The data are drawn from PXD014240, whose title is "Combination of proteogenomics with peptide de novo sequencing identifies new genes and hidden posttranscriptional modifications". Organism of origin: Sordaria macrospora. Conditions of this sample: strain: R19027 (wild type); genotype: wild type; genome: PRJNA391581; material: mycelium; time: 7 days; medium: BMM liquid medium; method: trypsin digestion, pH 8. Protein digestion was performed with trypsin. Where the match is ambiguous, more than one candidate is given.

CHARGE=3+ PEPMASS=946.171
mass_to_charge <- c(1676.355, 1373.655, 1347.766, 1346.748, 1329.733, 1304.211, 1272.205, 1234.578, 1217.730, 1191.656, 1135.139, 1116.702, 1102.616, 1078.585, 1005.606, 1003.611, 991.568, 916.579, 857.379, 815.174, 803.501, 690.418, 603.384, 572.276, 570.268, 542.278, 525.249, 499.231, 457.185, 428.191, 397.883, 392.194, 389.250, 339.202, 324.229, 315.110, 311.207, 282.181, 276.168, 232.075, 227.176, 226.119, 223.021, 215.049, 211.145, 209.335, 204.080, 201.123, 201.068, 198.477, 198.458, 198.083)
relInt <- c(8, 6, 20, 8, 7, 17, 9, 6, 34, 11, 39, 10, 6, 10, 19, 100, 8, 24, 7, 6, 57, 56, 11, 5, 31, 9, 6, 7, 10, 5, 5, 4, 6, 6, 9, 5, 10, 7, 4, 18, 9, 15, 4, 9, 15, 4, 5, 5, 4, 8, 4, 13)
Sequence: AC[Carbamidomethyl]GPAILAQGEFM[Oxidation]KETISILSTIITR
Match confidence: very likely
Close rivals: none
Chemical formula: C124H210N32O39S2 | Bonds covered: 12 of 25 | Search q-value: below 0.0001 | Order not fixed by the main ion series: A1-C2, G3-A5, L7-E15, T22-I23, T25-R26
Ions assigned: internal IS = 201.12 | a_2+ = 204.08 | internal GPA = 226.12 | internal IL = 227.18 | b_2+ = 232.08 | y_2+ = 276.17 | internal PAI = 282.18 | internal C[Carbamidomethyl]GP = 315.11 | internal GPAI = 339.20 | y_3+ = 389.25 | b_5+ = 457.19 | a_6+ = 542.28 | b_6+ = 570.27 | y_5+ = 603.38 | y_6+ = 690.42 | y_7+ = 803.50 | y_8+ = 916.58 | y_9+ = 1003.61 | y_10+ = 1116.70 | y_11+ = 1217.73